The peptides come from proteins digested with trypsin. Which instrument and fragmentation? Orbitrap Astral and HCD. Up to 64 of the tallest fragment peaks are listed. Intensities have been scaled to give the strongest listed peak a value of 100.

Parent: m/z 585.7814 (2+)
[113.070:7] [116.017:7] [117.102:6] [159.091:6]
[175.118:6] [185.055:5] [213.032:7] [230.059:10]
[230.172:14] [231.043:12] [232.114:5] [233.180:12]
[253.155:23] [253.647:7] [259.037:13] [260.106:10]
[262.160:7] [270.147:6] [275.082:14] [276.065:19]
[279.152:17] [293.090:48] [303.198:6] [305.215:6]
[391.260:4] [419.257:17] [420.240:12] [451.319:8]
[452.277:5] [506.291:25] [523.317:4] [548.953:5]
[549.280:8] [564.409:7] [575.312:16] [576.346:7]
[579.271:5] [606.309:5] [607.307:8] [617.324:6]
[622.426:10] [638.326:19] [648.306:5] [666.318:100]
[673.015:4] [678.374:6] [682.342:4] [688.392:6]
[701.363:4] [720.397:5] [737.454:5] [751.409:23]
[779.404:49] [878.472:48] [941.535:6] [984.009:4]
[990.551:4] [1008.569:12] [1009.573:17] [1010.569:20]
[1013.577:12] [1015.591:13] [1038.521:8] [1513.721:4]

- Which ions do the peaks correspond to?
  293.090 [y2], 419.257 [b1], 506.291 [b2], 666.318 [b3], 779.404 [b4], 878.472 [b5], 1038.521 [b6], 275.082 [y2-H2O], 276.065 [y2-NH3], 648.306 [b3-H2O], 391.260 [a1], 638.326 [a3], 751.409 [a4], 232.114 [int(VC[+57.0215]-CO)], 260.106 [int(VC[+57.0215])], 305.215 [cleaved tag]

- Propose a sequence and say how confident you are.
  1) [+304.2071]-NSC[+57.0215]IVC[+57.0215]N 98%